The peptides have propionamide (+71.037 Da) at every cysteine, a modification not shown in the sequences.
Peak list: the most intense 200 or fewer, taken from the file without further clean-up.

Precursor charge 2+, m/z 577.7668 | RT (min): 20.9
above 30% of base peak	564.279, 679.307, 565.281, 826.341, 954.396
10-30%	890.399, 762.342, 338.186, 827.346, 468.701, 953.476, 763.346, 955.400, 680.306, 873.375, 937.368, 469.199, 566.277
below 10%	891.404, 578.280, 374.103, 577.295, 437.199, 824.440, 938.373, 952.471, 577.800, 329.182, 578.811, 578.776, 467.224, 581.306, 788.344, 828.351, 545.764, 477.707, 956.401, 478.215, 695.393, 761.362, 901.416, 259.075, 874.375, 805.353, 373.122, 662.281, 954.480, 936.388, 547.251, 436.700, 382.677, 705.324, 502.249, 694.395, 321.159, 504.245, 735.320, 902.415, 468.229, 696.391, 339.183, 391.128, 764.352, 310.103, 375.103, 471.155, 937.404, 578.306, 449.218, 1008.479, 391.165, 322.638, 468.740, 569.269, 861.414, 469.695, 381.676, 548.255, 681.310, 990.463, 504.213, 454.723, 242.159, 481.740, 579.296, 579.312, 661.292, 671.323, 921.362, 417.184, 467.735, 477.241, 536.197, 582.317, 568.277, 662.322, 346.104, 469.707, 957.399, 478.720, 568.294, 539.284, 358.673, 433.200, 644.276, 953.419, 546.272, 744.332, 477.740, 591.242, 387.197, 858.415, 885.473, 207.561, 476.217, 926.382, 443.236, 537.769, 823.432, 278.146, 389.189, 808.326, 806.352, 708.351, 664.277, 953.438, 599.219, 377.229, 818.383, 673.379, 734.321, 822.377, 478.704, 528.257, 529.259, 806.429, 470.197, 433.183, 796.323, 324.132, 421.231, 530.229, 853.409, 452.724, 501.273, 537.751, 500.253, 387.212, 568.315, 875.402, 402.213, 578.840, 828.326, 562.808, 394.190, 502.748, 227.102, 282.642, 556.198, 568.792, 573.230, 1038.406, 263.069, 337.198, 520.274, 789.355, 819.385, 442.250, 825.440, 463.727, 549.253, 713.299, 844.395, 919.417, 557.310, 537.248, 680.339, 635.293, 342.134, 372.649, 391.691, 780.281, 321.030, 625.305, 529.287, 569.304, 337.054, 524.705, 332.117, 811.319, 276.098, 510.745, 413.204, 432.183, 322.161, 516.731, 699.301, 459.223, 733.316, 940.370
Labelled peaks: 227.102 int. PE, 263.069 int. M[+15.9949]D, 282.642 y_4++, 321.159 y_2-NH3, 322.161 y_2-NH3 M+1, 329.182 b_3, 338.186 y_2, 391.128 int. QM[+15.9949]D, 449.218 y_3-H2O, 467.224 y_3, 468.229 y_3 M+1, 468.701 y_7-H2O++, 469.199 y_7-H2O++ M+1, 476.217 b_4, 477.707 y_7++, 504.213 int. LQM[+15.9949]D, 545.764 precursor-CH4SO++, 546.272 y_4-H2O, 547.251 y_4-NH3, 548.255 y_4-NH3 M+1, 549.253 y_4-NH3 M+2, 564.279 y_4, 565.281 y_4 M+1, 573.230 b_5-H2O, 591.242 b_5, 661.292 y_5-H2O, 662.281 y_5-NH3, 679.307 y_5, 680.306 y_5 M+1, 681.310 y_5 M+2, 762.342 y_6-CH4SO, 763.346 y_6-CH4SO M+1, 764.352 y_6-CH4SO M+2, 808.326 y_6-H2O, 826.341 y_6, 827.346 y_6 M+1, 828.351 y_6 M+2, 890.399 y_7-CH4SO, 891.404 y_7-CH4SO M+1, 936.388 y_7-H2O, 937.368 y_7-NH3, 938.373 y_7-NH3 M+1, 954.396 y_7, 955.400 y_7 M+1, 956.401 y_7 M+2, 957.399 y_7 M+3
What it could be:
1) SLQM[+15.9949]DPEYR [confident]
Modifications: oxidation on M4
Chemical formula: C48H75N13O18S
Monoisotopic mass: 1153.5074 Da
Matched intensity: 58%
Source protein: Vesicle-fusing ATPase (NSF, P46459)
Position in protein: 717-725
Species: Homo sapiens
Measured neutral mass: 1153.519 Da

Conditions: The analysed material came from Homo sapiens. The sample: material: cerebral cortex; clinical group: chronic traumatic encephalopathy; extract: sarkosyl-insoluble fraction. Proteins were cut into peptides with trypsin. Measurements were performed with timsTOF Pro as the instrument.